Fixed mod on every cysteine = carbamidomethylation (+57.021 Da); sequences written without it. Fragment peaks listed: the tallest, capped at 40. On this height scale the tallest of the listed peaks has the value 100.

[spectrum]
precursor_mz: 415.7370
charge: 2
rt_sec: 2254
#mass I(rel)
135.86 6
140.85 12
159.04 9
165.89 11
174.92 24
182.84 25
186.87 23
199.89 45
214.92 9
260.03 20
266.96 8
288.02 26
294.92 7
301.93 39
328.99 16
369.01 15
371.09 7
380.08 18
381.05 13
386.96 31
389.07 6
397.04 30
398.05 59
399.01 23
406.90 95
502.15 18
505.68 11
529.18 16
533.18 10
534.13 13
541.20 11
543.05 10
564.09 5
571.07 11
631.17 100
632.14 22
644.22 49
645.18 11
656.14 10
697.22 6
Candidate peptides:
1) AQEIELK: 99%
PTMs: none
Molecular formula: C36H63N9O13
Calculated monoisotopic mass: 829.4545 Da
Precursor error: +5.9 ppm
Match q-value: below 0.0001
Protein: Inorganic triphosphatase (ygiF, P30871)
Position in protein: 2-8
Organism: Escherichia coli
Neutral mass: 829.459 Da
Residues the ladder does not order: L6-K7
Ions assigned: 182.84 = b(2)-NH3, 199.89 = b(2), 260.03 = y(2), 328.99 = b(3), 380.08 = y(6)++, 389.07 = y(3), 406.90 = precursor-H2O++, 502.15 = y(4), 571.07 = b(5), 631.17 = y(5), 632.14 = y(5) isotope

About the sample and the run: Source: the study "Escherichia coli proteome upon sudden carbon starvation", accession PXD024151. Taxonomy: Escherichia coli. Conditions of this sample: material: cells. Proteins were cut into peptides with trypsin. Acquisition details: instrument LTQ Orbitrap Elite, fragmentation CID. Low-resolution MS/MS; allow 0.5 m/z on fragment masses.